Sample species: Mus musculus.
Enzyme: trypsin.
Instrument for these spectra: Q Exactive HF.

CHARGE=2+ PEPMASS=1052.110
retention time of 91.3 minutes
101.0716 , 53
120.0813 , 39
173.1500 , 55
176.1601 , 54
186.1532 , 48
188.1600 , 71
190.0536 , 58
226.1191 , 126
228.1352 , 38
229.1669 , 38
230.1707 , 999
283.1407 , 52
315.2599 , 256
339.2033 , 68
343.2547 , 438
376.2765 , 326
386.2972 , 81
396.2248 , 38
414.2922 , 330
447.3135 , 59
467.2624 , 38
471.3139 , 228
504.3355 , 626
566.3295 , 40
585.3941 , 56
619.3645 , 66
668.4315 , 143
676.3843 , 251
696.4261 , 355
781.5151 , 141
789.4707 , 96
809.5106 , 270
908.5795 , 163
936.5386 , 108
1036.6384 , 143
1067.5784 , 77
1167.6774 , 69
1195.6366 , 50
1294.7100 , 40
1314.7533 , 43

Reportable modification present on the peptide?
Modified: yes (a TMT 6/10/11-plex tag on the N-terminus and a TMT 6/10/11-plex tag on K16).

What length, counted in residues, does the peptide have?
The peptide is 16 residues long.

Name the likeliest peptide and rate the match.
[TMT6plex]-LAGPQLVQMFIGDGAK[TMT6plex] - confident

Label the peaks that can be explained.
376.2765 [y(1) +K[TMT6plex]] | 447.3135 [y(2) +A] | 504.3355 [y(3) +G] | 619.3645 [y(4) +D] | 676.3843 [y(5) +G] | 789.4707 [y(6) +I] | 936.5386 [y(7) +F] | 1067.5784 [y(8) +M] | 1195.6366 [y(9) +Q] | 1294.7100 [y(10) +V] | 343.2547 [b(1) +[TMT6plex]-L] | 414.2922 [b(2) +A] | 471.3139 [b(3) +G] | 696.4261 [b(5) +PQ] | 809.5106 [b(6) +L] | 908.5795 [b(7) +V] | 1036.6384 [b(8) +Q] | 1167.6774 [b(9) +M] | 1314.7533 [b(10) +F] | 315.2599 [a(1)] | 386.2972 [a(2)] | 668.4315 [a(5)] | 781.5151 [a(6)] | 226.1191 [PQ internal] | 228.1352 [VQ internal] | 283.1407 [GPQ internal] | 339.2033 [PQL internal] | 396.2248 [GPQL internal] | 566.3295 [PQLVQ internal] | 101.0716 [imm Q] | 120.0813 [imm F] | 230.1707 [tag ion]